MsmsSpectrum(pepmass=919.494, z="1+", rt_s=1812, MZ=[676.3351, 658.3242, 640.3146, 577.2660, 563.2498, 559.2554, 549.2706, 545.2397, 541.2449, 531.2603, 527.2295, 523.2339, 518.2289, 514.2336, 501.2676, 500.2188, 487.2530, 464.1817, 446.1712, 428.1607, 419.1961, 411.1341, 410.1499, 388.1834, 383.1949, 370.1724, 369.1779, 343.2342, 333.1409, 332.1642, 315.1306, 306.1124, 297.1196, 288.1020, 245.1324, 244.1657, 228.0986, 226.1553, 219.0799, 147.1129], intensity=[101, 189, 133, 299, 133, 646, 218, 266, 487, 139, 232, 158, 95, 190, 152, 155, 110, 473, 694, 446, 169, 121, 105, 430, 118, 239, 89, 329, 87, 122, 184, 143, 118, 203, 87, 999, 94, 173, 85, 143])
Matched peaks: 147.1129 is y1; 219.0799 is int(SM); 226.1553 is y2-18; 244.1657 is y2; 245.1324 is int(MI); 288.1020 is int(SSM-18); 306.1124 is int(SSM); 315.1306 is b4-18; 332.1642 is int(SMI); 333.1409 is b4; 343.2342 is y3; 419.1961 is int(SSMI); 446.1712 is b5-18; 464.1817 is b5; 549.2706 is a6; 559.2554 is b6-18; 577.2660 is b6; 658.3242 is b7-18; 676.3351 is b7
First choice: GTSSMIVPK [firm, 99%]
Modified residues: none | Molecular formula: C39H70N10O13S | Calculated monoisotopic mass: 918.4845 Da | Intensity explained: 57% | Bond coverage: 5 of 8 | Source protein: F-box/WD repeat-containing protein 1A (BTRC, Q9Y297) | Neutral mass: 918.487 Da

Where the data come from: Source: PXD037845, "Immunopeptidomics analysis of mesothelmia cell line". The sample was taken from Homo sapiens. HLA class I immunopeptidome of a patient-derived epithelioid mesothelioma cell line, explored to find candidate tumor antigens (cancer testis antigens, endogenous retrovirus-derived and modified peptides) for vaccines. HLA-I peptides were immunoprecipitated from one cell line and fractionated into 10 pooled RP-HPLC fractions, each analysed by LC-MS/MS. The peptides were measured without protease digestion. Instrument: Orbitrap Fusion.